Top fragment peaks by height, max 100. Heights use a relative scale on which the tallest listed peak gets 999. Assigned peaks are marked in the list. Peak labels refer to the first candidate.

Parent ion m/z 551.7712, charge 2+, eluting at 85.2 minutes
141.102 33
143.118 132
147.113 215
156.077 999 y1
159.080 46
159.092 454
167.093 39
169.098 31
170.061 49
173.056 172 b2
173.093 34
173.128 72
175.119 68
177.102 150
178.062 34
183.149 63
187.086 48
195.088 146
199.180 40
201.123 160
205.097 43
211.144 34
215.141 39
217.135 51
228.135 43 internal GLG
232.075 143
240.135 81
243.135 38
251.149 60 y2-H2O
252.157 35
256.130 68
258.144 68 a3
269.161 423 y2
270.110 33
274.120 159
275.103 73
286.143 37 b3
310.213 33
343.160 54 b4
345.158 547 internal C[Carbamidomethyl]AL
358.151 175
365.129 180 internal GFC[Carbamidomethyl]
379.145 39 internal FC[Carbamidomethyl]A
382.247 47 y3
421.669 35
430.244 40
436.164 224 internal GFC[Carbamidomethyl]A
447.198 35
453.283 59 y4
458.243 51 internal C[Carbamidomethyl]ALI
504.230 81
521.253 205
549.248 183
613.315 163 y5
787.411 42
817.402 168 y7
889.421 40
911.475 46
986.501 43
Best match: DGLGFC[Carbamidomethyl]ALIH (prob. 99%)
Error: +0.1 ppm
Intensity explained: 48%
Protein match: Actinin alpha 1 (ACTN1, A0A3Q2I0A5)
Residues: 175-184
Protein's organism: Equus caballus
Peptide ends: one end was not made by the enzyme
Order not shown by the fragments: D1-G2

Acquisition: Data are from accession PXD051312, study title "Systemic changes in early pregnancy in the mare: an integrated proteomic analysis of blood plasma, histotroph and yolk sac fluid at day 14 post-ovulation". Species sampled: Equus caballus. The study examines systemic proteome changes in early equine pregnancy by comparing blood plasma from pregnant and non-pregnant Thoroughbred mares at day 14 after ovulation. Plasma results were aligned with proteomes of uterine fluid (histotroph) and conceptus yolk sac fluid from 14-day pregnant mares. Digested with trypsin. Fragmentation by HCD.